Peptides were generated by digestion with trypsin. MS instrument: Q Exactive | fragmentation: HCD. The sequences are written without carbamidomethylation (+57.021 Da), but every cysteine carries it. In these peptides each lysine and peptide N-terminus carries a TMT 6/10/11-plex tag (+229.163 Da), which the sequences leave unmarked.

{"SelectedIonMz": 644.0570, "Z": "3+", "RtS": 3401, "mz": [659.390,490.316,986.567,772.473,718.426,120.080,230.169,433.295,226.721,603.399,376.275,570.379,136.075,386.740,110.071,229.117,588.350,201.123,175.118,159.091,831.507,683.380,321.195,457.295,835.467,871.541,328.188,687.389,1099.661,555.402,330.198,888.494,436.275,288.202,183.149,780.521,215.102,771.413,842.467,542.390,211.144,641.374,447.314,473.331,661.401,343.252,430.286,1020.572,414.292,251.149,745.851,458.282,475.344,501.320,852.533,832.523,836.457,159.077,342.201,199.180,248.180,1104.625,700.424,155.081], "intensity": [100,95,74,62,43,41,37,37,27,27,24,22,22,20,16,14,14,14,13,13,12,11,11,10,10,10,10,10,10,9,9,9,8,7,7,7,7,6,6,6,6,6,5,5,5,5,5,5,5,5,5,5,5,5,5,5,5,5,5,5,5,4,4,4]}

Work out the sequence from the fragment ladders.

The precursor ion at m/z 644.0570 carries charge 3+, so its neutral mass is 1929.149 Da.

y-ion series, C-terminus onward, starting at 19.018 (water plus a proton):
y1 376.275: +357.257 = K(+229.16)
y2 433.295: +57.020 = G
y3 490.316: +57.021 = G
y4 603.399: +113.083 = L/I
y5 718.426: +115.027 = D
y6 831.507: +113.081 = L/I
Between the last y ion and the whole peptide (MH+): 1098.65 = a gap that this step does not resolve

Series: b; read from: N-terminus; start: a proton (1.007):
b2 414.292: +413.285 = tentatively A + L/I, after taking off the terminal +229.16, order unknown
b3 501.320: +87.028 = S
b4 588.350: +87.030 = S
b5 659.390: +71.040 = A
b6 772.473: +113.083 = L/I
b7 871.541: +99.068 = V
b8 986.567: +115.026 = D

Given the precursor mass, the b ion at 986.567 and the y ion at 831.507 break bonds that are 113.09 apart: L/I

Sequence with mass gaps: [413.285]SSALVDLLDLGGK. L is written for L/I.

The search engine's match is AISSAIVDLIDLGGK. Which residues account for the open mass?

Gap 413.285 -> (tmt)-AI (413.284)
Total: 1929.155 Da calculated, 1929.149 Da from the precursor.

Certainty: firm, 99%
Peak assignments:
- 376.275: y1
- 433.295: y2
- 490.316: y3
- 603.399: y4
- 718.426: y5
- 831.507: y6
- 414.292: b2
- 501.320: b3
- 588.350: b4
- 659.390: b5
- 772.473: b6
- 871.541: b7
- 986.567: b8
- 641.374: b5-H2O
- 473.331: a3
- 159.077: internal-SA
- 201.123: internal-IS
- 215.102: internal-VD
- 229.117: internal-DL
- 328.188: internal-IVD
- 342.201: internal-DLI
- 230.169: tag ion
- 832.523: y6 isotope